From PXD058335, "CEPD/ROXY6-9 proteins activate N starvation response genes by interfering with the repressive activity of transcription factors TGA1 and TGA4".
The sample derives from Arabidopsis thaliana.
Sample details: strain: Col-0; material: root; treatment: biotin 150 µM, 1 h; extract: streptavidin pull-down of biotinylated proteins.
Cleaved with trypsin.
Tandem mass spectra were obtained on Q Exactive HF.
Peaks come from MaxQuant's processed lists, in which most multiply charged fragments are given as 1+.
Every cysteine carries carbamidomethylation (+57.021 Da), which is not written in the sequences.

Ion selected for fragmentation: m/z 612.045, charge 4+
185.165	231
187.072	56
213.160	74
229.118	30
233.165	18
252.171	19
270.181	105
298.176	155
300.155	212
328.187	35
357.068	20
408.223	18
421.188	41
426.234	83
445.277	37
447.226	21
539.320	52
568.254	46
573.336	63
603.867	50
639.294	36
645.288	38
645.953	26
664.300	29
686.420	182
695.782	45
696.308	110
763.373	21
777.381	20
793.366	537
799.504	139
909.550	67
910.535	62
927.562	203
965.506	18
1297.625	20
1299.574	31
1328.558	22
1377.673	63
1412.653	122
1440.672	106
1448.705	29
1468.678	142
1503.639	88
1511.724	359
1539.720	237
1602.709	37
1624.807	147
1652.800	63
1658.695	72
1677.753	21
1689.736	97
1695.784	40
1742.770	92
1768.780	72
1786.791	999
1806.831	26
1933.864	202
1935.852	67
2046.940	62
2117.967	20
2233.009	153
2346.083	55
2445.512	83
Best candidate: no confident match
Precursor neutral mass: 2444.151 Da